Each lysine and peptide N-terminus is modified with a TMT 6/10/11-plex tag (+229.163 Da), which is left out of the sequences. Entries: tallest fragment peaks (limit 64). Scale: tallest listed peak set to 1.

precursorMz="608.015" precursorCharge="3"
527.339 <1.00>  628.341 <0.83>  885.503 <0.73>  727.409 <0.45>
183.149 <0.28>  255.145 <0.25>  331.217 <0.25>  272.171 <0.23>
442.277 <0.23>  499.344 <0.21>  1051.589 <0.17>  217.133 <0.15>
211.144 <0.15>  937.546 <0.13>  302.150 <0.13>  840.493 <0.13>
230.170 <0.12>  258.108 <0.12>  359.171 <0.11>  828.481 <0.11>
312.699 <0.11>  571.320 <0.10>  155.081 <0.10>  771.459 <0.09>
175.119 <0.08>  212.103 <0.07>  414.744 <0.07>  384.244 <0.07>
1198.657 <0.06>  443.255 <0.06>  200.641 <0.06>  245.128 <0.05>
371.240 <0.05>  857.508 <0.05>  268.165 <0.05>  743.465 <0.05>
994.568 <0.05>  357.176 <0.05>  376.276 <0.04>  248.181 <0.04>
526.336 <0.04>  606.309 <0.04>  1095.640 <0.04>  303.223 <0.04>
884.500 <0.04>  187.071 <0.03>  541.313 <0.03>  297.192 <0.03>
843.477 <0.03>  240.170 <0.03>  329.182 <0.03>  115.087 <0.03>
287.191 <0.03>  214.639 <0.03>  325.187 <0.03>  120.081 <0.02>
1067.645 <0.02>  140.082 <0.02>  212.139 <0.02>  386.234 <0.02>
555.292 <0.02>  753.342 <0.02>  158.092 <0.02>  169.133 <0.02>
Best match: TPVPFGGPLVGEAVPR
ID confidence: 99%
Theoretical neutral mass: 1821.0352 Da
Protein: Myozenin 3 (MYOZ3, F7CA91)
Position in protein: 221-236
Precursor neutral mass: 1821.023 Da
Residues whose order the peaks leave open: P2-V3
Fragment annotation:
| m/z | ion |
|---|---|
| 175.119 | y1 |
| 272.171 | y2 |
| 371.240 | y3 |
| 442.277 | y4 |
| 571.320 | y5 |
| 628.341 | y6 |
| 727.409 | y7 |
| 840.493 | y8 |
| 937.546 | y9 |
| 994.568 | y10 |
| 1051.589 | y11 |
| 1198.657 | y12 |
| 331.217 | b1 |
| 527.339 | b3 |
| 771.459 | b5 |
| 828.481 | b6 |
| 885.503 | b7 |
| 1095.640 | b9 |
| 158.092 | y1-17 |
| 255.145 | y2-17 |
| 303.223 | a1 |
| 499.344 | a3 |
| 743.465 | a5 |
| 857.508 | a7 |
| 1067.645 | a9 |
| 155.081 | int. GP |
| 183.149 | int. PL-28 |
| 187.071 | int. GE |
| 211.144 | int. PL |
| 212.103 | int. GGP |
| 217.133 | int. PF-28 |
| 245.128 | int. PF |
| 258.108 | int. GEA |
| 268.165 | int. GPL |
| 302.150 | int. PFG |
| 325.187 | int. GGPL |
| 357.176 | int. VGEA |
| 359.171 | int. PFGG |
| 555.292 | int. PVPFGG |
| 120.081 | immonium F |
| 230.170 | tag ion |

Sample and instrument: The sample is from Equus caballus. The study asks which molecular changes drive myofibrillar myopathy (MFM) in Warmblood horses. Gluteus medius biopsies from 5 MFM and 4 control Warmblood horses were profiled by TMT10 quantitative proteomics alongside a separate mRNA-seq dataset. Conditions of this sample: strain: Warmblood; material: gluteus medius muscle; mixed groups: myofibrillar myopathy and control horses in one TMT10 set; extract: RIPA buffer protein extract, tryptic peptides. Proteins were cut into peptides with trypsin. Instrument used: Q Exactive HF.